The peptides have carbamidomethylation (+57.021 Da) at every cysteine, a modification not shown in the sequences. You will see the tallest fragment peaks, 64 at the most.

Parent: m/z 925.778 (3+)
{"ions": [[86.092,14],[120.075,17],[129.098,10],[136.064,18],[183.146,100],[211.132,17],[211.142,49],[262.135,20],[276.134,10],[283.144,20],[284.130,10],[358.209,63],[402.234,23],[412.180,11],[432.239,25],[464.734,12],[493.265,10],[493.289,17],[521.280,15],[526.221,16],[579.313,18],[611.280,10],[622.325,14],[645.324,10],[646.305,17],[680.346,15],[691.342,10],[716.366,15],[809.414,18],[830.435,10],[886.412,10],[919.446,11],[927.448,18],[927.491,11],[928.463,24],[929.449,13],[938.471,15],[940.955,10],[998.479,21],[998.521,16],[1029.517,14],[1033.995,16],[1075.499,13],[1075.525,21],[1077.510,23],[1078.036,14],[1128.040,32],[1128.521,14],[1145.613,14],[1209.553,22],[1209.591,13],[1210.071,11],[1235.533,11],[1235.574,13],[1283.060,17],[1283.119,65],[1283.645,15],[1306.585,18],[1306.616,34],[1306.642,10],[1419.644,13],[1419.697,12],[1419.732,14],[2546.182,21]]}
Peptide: PIFYTSADSVFQIACHEETFGLDK, probability 99%
Modified residues: only the fixed ones | Formula: C126H183N29O40S | Monoisotopic mass: 2774.2898 Da | Share of listed intensity explained: 45% | Bond coverage: 16 of 23 | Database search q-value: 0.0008 | Protein match: Phosphopentomutase (deoB, P0A6K8) | Protein positions: 166-189 | Observed mass: 2774.312 Da | Residues whose order the peaks leave open: P1-I2, S9-Q12, E18-T19, G21-L22, D23-K24
Fragment assignments:
a2 183.146
b2 211.142
y2 262.135
int(FQ) 276.134
b3 358.209
y4 432.239
b4 521.280
y5 579.313
b5 622.325
b6-H2O 691.342
y7 809.414
b16^2 919.446
y16^2 940.955
y17^2 998.479
y18^2 1033.995
y9 1075.499
y19^2 1077.510
y20^2 1128.040
y21^2 1209.553
y10 1235.533
y22^2 1283.060
y11 1306.585
y12 1419.644

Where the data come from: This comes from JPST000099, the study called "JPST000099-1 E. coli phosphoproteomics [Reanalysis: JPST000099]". The sample comes from Escherichia coli. The sample: extract: phosphopeptide enrichment. Digest: trypsin. Instrument of acquisition: TripleTOF 5600.